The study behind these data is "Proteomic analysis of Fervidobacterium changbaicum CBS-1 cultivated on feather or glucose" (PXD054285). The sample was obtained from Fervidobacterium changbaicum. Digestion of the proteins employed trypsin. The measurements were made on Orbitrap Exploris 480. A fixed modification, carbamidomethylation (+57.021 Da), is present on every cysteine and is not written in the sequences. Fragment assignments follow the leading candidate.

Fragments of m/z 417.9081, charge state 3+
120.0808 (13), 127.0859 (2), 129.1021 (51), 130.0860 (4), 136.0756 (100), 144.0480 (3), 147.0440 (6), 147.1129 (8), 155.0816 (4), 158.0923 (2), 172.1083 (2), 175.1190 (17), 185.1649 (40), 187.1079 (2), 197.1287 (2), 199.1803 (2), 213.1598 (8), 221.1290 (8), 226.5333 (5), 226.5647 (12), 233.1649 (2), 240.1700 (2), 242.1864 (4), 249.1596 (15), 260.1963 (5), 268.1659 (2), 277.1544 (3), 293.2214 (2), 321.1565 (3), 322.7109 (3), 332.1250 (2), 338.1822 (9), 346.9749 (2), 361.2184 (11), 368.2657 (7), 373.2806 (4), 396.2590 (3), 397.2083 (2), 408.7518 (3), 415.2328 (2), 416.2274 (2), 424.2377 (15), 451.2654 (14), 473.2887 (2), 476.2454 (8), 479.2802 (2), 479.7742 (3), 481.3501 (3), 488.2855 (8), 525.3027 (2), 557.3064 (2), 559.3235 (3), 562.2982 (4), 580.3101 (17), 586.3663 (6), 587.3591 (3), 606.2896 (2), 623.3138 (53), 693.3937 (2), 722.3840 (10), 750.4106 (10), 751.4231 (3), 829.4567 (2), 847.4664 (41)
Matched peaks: 175.1190: y1; 338.1822: y2; 451.2654: y3; 580.3101: y4; 693.3937: y5; 750.4106: y6; 847.4664: y7; 424.2377: y7(2+); 488.2855: y8(2+); 277.1544: b2; 559.3235: b5; 158.0923: y1-NH3; 321.1565: y2-NH3; 562.2982: y4-H2O; 829.4567: y7-H2O; 415.2328: y7-H2O(2+); 479.2802: y8-H2O(2+); 479.7742: y8-NH3(2+); 249.1596: a2; 127.0859: int(PG-CO); 155.0816: int(PG); 242.1864: int(LK); 268.1659: int(PGI); 396.2590: int(LKPG); 397.2083: int(PGIE); 136.0756: imm Y
Proposed sequence: YLKPGIELYR (confidence 0.99)
Modifications: none
Theoretical neutral mass: 1250.7023 Da
Explained intensity: 49%
Cleavages seen: 8 of 9
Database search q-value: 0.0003
From protein: PLP-dependent aminotransferase family protein (CBS1_01045, A0ABX5QUP2)
Position in protein: 298-307
Taxon: Fervidobacterium changbaicum
Residues the ladder does not order: Y1-L2